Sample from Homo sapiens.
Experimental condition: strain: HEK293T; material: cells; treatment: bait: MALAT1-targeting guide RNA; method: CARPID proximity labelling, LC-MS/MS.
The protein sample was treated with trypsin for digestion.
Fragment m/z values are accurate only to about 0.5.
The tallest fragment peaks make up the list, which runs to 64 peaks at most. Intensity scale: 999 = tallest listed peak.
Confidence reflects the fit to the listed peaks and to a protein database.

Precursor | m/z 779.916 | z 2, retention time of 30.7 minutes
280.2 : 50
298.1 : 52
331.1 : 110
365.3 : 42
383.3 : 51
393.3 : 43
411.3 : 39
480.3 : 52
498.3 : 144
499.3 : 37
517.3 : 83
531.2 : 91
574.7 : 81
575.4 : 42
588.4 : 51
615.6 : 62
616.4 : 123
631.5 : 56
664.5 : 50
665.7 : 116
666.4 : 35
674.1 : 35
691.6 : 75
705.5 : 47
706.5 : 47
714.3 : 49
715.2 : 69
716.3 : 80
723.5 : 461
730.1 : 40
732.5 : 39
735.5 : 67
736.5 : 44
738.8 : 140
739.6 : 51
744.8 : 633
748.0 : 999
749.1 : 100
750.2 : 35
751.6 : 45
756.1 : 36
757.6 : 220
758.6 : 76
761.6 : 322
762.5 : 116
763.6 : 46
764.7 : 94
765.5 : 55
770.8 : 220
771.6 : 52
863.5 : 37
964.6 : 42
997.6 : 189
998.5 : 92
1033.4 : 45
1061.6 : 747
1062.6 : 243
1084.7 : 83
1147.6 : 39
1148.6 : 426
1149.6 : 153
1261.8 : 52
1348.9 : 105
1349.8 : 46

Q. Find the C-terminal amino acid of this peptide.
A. Arginine (R).

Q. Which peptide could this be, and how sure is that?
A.
1) LPSLSPTM(+15.99)QAGTIAR, probability 0.99

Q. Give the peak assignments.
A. y10 at 1061.6; y14++ at 723.5; y11 at 1148.6; y10 13C at 1062.6; prec-H2O++ at 770.8; y11 13C at 1149.6; b5 at 498.3; y13 at 1348.9; y10++ at 531.2; y5 at 517.3; y11++ at 574.7; y7 at 716.3; y12++ at 631.5; b3 at 298.1; b5-H2O at 480.3; y12 at 1261.8; a4 at 383.3; y6 at 588.4; b3-H2O at 280.2; y13 13C at 1349.8; b4-H2O at 393.3; y9 at 964.6; b4 at 411.3; y8 at 863.5

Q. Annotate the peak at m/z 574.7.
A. That's y11++ at m/z 574.7, in other words the last 11 residues (SPTMQAGTIAR), charge 2+.

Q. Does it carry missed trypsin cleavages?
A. No missed cleavages.

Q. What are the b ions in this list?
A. b3, b4 and b5.